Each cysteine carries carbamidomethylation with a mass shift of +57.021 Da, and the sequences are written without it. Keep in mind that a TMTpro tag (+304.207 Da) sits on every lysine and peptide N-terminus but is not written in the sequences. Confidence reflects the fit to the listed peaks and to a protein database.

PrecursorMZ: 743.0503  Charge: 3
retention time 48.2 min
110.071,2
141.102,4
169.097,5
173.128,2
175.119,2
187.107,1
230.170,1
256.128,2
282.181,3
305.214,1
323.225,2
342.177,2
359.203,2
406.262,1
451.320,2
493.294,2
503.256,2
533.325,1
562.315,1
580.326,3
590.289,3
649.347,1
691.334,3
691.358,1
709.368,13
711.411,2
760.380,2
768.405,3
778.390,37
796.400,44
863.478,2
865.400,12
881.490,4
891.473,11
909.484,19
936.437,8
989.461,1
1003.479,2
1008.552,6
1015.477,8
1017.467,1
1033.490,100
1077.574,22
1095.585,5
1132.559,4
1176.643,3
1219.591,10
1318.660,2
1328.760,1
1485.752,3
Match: TSSESIVSVPASSTSGSPSR [very strong]
Modified residues: only the fixed ones
Formula: C85[13C]7H156N24[15N]2O37
Calculated mass: 2226.1300 Da
Precursor error: -0.4 ppm
Intensity explained: 93%
Bonds covered: 16 of 19
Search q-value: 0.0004
Observed mass: 2226.129 Da
Residues the ladder does not order: G16-S17, P18-S19
Assigned peaks:
110.071,2 (n/a)
141.102,4 (internal PA-CO)
169.097,5 (internal PA)
173.128,2 (n/a)
175.119,2 (y1)
187.107,1 (internal VS)
230.170,1 (n/a)
256.128,2 (internal PAS)
282.181,3 (n/a)
305.214,1 (whole tag)
323.225,2 (n/a)
342.177,2 (y3-NH3)
359.203,2 (y3)
406.262,1 (b1)
451.320,2 (n/a)
493.294,2 (b2)
503.256,2 (y5)
533.325,1 (n/a)
562.315,1 (b3-H2O)
580.326,3 (b3)
590.289,3 (y6)
649.347,1 (n/a)
691.334,3 (y7)
691.358,1 (b4-H2O)
709.368,13 (b4)
711.411,2 (n/a)
760.380,2 (n/a)
768.405,3 (a5)
778.390,37 (b5-H2O)
796.400,44 (b5)
863.478,2 (n/a)
865.400,12 (y9)
881.490,4 (a6)
891.473,11 (b6-H2O)
909.484,19 (b6)
936.437,8 (y10)
989.461,1 (n/a)
1003.479,2 (n/a)
1008.552,6 (b7)
1015.477,8 (y11-H2O)
1017.467,1 (n/a)
1033.490,100 (y11)
1077.574,22 (b8-H2O)
1095.585,5 (b8)
1132.559,4 (y12)
1176.643,3 (b9-H2O)
1219.591,10 (y13)
1318.660,2 (y14)
1328.760,1 (n/a)
1485.752,3 (n/a)

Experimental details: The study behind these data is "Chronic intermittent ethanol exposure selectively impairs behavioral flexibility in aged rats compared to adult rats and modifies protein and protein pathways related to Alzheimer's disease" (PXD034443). Organism(s): Rattus norvegicus. Sample conditions: material: hippocampus; time: young adult (8 weeks old at start); tmt mix: ethanol gavage and water gavage rats; fraction: 20. Cleaved with trypsin. The experiment used Q Exactive HF as its mass spectrometer.